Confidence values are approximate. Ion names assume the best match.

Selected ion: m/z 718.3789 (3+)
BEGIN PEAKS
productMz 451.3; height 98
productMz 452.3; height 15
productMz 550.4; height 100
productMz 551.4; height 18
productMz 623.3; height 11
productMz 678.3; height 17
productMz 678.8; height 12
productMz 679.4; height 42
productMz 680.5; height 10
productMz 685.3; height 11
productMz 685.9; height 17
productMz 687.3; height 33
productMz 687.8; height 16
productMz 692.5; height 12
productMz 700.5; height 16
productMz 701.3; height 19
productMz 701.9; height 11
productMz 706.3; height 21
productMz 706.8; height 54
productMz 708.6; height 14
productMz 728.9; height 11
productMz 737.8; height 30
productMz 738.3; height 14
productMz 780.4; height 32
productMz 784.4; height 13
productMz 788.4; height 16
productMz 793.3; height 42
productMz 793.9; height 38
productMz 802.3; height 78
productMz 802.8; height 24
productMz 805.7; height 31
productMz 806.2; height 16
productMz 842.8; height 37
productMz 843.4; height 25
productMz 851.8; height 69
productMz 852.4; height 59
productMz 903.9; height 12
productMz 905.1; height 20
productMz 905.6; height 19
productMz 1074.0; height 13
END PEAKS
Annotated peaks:
* 550.4 = y2
* 451.3 = y1
* 802.3 = b12 2+
* 851.8 = b13 2+
* 679.4 = y3
* 793.3 = b12-H2O 2+ or a5
* 687.3 = b10 2+
* 780.4 = y4
* 737.8 = b11 2+
* 706.3 = a4
* 551.4 = y2 iso1
* 678.3 = b10-H2O 2+
* 452.3 = y1 iso1
* 728.9 = b11-H2O 2+
* 623.3 = y8 2+ or b9 2+
* 680.5 = y3 iso1
Peptide call: [TMTpro]-DVSQSSSYSQTEVK[TMTpro] (90%)
Precursor mass error: +0.2 ppm
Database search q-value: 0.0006
Precursor neutral mass: 2152.115 Da
Order not fixed by the main ion series: D1-Q10

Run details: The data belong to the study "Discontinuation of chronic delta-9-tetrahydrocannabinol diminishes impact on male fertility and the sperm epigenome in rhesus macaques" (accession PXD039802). The sample is from Macaca mulatta. Sample details: run type: fraction series; material: seminal fluid; mixed conditions: pre-THC, moderate THC, heavy THC and post-discontinuation samples plus pooled reference. The sample was digested using trypsin. Tandem mass spectra were obtained on Orbitrap Fusion. Expect fragment mass errors of up to 0.5 m/z.